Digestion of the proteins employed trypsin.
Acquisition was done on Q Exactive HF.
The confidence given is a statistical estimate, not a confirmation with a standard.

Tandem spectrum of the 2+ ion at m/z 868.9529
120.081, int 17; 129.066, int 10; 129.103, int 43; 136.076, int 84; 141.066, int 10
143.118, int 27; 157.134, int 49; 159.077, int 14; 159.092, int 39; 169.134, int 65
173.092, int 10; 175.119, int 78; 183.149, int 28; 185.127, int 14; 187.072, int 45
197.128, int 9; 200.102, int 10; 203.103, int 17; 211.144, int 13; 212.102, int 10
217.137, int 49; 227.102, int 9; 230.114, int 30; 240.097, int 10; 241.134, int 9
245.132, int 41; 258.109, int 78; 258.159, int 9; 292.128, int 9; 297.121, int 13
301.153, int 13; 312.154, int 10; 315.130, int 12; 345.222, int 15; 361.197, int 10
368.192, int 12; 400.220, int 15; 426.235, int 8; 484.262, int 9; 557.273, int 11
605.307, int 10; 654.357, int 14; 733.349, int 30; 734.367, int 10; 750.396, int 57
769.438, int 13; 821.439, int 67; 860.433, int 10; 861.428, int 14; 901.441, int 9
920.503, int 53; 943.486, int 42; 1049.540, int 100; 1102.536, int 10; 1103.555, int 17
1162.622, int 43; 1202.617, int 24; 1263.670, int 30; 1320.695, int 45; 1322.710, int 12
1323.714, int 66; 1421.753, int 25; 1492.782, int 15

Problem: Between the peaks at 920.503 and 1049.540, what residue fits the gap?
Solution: The difference is 129.037, which corresponds to glutamate (E), residue mass 129.043.

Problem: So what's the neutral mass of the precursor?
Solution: The neutral mass is 1735.891 Da, from (m/z − 1.00728) × 2.

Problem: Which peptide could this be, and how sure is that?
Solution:
1. LMATGTIEVAPLAYMR - 90%

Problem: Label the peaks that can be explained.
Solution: 175.119 [y1+] | 750.396 [y6+] | 821.439 [y7+] | 920.503 [y8+] | 1049.540 [y9+] | 1162.622 [y10+] | 1263.670 [y11+] | 1320.695 [y12+] | 1421.753 [y13+] | 1492.782 [y14+] | 245.132 [b2+] | 557.273 [b6-H2O+] | 217.137 [a2+] | 860.433 [precursor-NH3++] | 141.066 [int(TG-H2O)] | 157.134 [int(LA-CO)] | 159.077 [int(TG)] | 173.092 [int(AT)] | 183.149 [int(PL-CO)] | 185.127 [int(LA)] | 211.144 [int(PL)] | 212.102 [int(ATG-H2O)] | 230.114 [int(ATG)] | 136.076 [imm. Y]

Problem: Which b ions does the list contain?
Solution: b2.

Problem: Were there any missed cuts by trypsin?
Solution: Count: 0.

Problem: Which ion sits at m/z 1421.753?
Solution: The m/z 1421.753 peak is y13+, meaning the last 13 residues (TGTIEVAPLAYMR), charge 1+.

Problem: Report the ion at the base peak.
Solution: Ion: y9+. m/z: 1049.540. Corresponds to the last 9 residues (EVAPLAYMR), charge 1+.